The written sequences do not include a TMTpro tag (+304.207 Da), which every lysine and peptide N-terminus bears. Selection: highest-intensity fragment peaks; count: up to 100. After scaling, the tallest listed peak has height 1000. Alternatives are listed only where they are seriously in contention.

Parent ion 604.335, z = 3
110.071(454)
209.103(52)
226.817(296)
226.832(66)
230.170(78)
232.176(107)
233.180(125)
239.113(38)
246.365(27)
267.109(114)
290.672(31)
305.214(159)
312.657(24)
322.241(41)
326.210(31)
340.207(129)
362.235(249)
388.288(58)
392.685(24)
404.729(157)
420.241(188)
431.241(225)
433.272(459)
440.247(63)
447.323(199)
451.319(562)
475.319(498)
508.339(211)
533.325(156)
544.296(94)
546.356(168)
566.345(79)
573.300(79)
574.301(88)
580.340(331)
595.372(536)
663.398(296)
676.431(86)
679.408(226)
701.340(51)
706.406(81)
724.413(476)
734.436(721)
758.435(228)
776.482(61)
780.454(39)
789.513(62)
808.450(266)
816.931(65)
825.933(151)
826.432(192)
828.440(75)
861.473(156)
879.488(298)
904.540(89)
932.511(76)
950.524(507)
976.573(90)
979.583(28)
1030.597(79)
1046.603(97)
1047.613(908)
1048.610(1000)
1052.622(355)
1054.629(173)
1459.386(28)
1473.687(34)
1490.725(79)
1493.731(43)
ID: QFVEAAHESGK, very strong
Mods: only the fixed ones
Matched intensity: 39%
Bonds covered: 10 of 10
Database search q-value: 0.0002
Neutral mass: 1809.983 Da
What each peak is:
mz,ion
110.071,immonium H
305.214,intact tag
431.241,y5²⁺
433.272,b1
451.319,y1
508.339,y2
544.296,b7²⁺
580.340,b2
595.372,y3
679.408,b3
706.406,y4-H2O
724.413,y4
780.454,a4
808.450,b4
861.473,y5
879.488,b5
932.511,y6
950.524,b6

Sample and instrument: Protein cleavage by trypsin. The instrument was Orbitrap Fusion Lumos.